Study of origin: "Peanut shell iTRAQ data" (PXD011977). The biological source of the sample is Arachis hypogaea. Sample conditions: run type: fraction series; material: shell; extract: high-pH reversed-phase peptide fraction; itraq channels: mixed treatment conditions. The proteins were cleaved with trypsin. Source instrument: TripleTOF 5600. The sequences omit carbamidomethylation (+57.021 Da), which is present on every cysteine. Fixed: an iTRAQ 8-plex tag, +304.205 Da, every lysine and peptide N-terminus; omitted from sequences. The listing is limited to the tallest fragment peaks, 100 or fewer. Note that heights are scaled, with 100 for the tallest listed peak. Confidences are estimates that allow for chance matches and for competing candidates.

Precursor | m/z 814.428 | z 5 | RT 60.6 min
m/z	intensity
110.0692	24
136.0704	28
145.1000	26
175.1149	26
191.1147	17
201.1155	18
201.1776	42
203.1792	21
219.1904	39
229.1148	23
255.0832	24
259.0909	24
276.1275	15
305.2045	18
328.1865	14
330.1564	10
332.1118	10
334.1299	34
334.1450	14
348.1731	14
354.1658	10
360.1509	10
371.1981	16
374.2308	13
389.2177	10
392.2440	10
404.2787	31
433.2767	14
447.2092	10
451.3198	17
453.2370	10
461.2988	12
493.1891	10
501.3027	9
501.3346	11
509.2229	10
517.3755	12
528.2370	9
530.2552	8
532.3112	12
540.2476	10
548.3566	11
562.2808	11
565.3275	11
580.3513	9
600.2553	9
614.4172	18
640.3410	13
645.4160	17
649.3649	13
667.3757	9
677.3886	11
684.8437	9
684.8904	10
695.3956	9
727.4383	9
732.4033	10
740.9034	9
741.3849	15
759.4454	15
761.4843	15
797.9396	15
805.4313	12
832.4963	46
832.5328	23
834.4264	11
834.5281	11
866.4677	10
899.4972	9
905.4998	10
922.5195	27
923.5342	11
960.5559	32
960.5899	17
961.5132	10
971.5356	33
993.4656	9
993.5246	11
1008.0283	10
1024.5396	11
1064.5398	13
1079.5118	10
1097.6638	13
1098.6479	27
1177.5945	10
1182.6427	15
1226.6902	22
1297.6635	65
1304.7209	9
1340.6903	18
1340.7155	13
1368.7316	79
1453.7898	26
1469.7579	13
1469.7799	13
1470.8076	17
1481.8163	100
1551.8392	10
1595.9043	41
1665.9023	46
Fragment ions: b8 at 1481.82, b7 at 1368.73, b6 at 1297.66, b10 at 1665.90, y7 at 832.50, y8 at 960.56, imm H at 110.07, y3-NH3 at 371.20, b5 at 1182.64, b9²⁺ at 797.94, internal DLV at 328.19, y11 at 1340.72, y12 at 1469.76, b6-H2O²⁺ at 640.34, internal FQI at 389.22, b1 at 392.24, b8-H2O²⁺ at 732.40, y17²⁺ at 1008.03
Likeliest peptide: SENKDDALLAFQIAFDLVENEHQAFLLNVR
Match probability: 0.90
Elemental formula: C169[13C]14H287N47[15N]2O55 | Theoretical neutral mass: 4067.1578 Da | Share of listed intensity explained: 29% | Backbone bonds with an ion: 12 of 29 | Order not fixed by the main ion series: E2-D5, F11-I13, A14-V18, N20-H22, A24-R30